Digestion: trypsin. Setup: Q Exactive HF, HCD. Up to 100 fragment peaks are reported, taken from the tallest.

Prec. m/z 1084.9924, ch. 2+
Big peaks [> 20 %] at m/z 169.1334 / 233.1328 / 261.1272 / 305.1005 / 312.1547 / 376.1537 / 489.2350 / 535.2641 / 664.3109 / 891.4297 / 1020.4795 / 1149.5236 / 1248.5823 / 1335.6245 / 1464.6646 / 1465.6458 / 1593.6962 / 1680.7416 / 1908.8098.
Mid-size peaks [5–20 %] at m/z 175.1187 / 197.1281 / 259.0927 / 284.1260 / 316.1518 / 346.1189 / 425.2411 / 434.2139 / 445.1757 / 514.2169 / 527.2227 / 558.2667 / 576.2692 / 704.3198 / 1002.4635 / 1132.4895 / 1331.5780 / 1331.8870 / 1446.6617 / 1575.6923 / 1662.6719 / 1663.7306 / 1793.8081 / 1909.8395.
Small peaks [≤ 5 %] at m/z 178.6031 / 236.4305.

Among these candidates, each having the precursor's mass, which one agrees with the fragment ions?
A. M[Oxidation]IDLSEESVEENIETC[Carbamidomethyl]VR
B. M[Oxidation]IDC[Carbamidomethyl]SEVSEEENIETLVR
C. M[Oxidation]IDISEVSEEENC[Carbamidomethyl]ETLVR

Answer: A (M[Oxidation]IDLSEESVEENIETC[Carbamidomethyl]VR).

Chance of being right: 0.99
Peak identities: 376.1537 b3 | 1149.5236 y9 | 1680.7416 y14 | 233.1328 a2 | 1335.6245 y11 | 261.1272 b2 | 1464.6646 y12 | 1593.6962 y13 | 664.3109 y5 | 1020.4795 y8 | 535.2641 y4 | 891.4297 y7 | 1248.5823 y10 | 312.1547 b3-CH4SO | 489.2350 b4 | 1793.8081 y15 | 175.1187 y1 | 425.2411 b4-CH4SO | 576.2692 b5 | 434.2139 y3 | 1663.7306 y14-NH3 | 1446.6617 y12-H2O | 1002.4635 b9-H2O | 197.1281 b2-CH4SO | 1575.6923 y13-H2O | 1132.4895 y9-NH3 | 558.2667 b5-H2O | 316.1518 internal DLS | 259.0927 internal EE